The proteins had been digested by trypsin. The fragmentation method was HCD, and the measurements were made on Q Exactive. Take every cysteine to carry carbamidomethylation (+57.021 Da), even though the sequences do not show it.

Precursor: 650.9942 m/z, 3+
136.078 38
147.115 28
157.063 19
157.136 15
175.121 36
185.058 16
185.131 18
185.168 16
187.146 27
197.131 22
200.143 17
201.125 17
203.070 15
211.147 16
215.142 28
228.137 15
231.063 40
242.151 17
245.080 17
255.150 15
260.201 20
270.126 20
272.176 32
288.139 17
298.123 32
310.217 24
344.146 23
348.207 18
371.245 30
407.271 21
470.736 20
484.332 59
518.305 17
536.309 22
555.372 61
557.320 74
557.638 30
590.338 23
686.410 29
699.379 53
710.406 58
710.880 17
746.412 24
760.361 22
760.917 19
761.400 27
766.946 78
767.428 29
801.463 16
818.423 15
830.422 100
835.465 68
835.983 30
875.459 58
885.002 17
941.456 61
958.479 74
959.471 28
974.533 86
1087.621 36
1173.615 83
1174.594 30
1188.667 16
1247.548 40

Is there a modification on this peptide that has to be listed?
No, nothing to report.

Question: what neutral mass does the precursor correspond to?
By the relation M = (m/z − 1.00728) × 3, M is 1949.961 Da.

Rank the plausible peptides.
EWDPLHPSSTDMALVPR
Estimated confidence: almost certain
Other candidates: none in contention

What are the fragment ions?
1173.615: y11+, 555.372: y5+, 484.332: y4+, 1247.548: b11-H2O+, 175.121: y1+, 298.123: b2-H2O+, 272.176: y2+, 371.245: y3+, 686.410: y6+, 310.217: internal-LVP, 760.361: b6-H2O+, 760.917: y14++, 348.207: internal-PLH, 288.139: a2+, 818.423: y15++, 255.150: y2-NH3+

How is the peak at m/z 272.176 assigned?
The ion at m/z 272.176 is y2+, corresponding to the last 2 residues (PR), charge 1+.

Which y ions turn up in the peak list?
y1, y2, y3, y4, y5, y6, y11, y14 and y15.

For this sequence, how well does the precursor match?
Theoretical m/z = 650.9841, thus error = +15.5 ppm.